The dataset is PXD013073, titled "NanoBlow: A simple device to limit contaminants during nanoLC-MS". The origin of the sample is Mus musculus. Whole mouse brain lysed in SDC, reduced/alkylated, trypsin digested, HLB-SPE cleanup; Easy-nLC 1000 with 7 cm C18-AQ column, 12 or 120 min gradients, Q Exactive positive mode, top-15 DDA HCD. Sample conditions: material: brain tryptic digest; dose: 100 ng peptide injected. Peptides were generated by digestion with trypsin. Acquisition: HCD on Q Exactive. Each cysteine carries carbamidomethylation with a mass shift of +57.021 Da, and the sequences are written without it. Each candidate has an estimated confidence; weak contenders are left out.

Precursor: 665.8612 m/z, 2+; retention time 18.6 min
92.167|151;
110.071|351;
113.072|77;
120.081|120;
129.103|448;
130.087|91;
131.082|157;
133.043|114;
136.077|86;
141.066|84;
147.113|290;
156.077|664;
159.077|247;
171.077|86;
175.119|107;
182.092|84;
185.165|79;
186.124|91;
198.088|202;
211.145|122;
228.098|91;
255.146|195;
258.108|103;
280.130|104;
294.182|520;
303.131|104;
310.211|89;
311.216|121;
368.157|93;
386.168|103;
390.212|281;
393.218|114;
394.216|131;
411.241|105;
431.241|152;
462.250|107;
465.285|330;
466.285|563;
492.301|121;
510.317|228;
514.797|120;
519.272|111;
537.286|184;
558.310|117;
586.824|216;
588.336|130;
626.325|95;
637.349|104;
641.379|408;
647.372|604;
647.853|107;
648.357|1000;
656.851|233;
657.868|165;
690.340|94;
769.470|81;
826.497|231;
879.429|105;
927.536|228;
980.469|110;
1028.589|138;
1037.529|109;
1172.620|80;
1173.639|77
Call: GTGSTTGKPLHFK (0.99)
Monoisotopic mass: 1329.7041 Da; Precursor error: +2.8 ppm; Backbone bonds with an ion: 11 of 12; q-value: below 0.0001; Protein match: Peptidyl-prolyl cis-trans isomerase D (Ppid, Q9CR16); Protein's organism: Mus musculus; Precursor neutral mass: 1329.708 Da; Order taken from the database: P9-L10
Ions assigned: 110.071 imm. H | 120.081 imm. F | 129.103 y1-H2O | 130.087 y1-NH3 | 131.082 a2 | 141.066 b2-H2O | 147.113 y1 | 159.077 b2 | 198.088 b3-H2O | 294.182 y2 | 303.131 b4 | 386.168 b5-H2O | 431.241 y3 | 514.797 y9++ | 519.272 b11++ | 558.310 y10++ | 586.824 y11++ | 637.349 y12++ | 641.379 y5 | 656.851 prec-H2O++ | 690.340 b8 | 769.470 y6 | 826.497 y7 | 927.536 y8 | 1028.589 y9 | 1037.529 b11